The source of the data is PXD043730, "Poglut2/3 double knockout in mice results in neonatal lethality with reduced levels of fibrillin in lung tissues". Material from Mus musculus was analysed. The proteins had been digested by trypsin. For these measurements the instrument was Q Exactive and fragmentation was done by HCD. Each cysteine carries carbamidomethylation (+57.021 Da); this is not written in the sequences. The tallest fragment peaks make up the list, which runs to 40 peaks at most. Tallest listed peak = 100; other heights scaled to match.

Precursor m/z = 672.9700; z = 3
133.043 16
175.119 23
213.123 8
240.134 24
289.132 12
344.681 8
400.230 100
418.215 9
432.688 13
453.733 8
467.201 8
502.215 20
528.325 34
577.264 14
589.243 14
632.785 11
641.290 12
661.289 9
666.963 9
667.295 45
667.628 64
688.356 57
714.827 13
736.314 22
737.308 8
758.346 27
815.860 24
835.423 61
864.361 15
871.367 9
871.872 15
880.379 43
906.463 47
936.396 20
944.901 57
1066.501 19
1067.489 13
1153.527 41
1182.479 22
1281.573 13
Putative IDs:
- KEEDSFQSCAFCKPQR - 99%
Chemical formula: C84H129N25O29S2 | Theoretical neutral mass: 2015.8829 Da | Intensity explained: 96% | Protein: Gremlin-2 (Grem2, O88273) | Protein's organism: Mus musculus | Observed mass: 2015.888 Da
Marked peaks:
imm(C(cam)): 133.043
y1: 175.119
b2-H2O: 240.134
int. CK: 289.132
y5(2+): 344.681
y3: 400.230
y6(2+): 418.215
b7(2+): 432.688
y7(2+): 453.733
b8-H2O(2+): 467.201
b4: 502.215
y4: 528.325
y9(2+): 577.264
b5: 589.243
y10-NH3(2+): 632.785
y10(2+): 641.290
precursor-H2O(3+): 666.963
precursor-NH3(3+): 667.295
precursor-NH3(3+) M+1: 667.628
y5: 688.356
y11(2+): 714.827
b6: 736.314
y12(2+): 758.346
y13(2+): 815.860
y6: 835.423
b7: 864.361
y14-H2O(2+): 871.367
y14-NH3(2+): 871.872
y14(2+): 880.379
y7: 906.463
y15-NH3(2+): 936.396
y15(2+): 944.901
y8: 1066.501
y9: 1153.527
b10: 1182.479
y10: 1281.573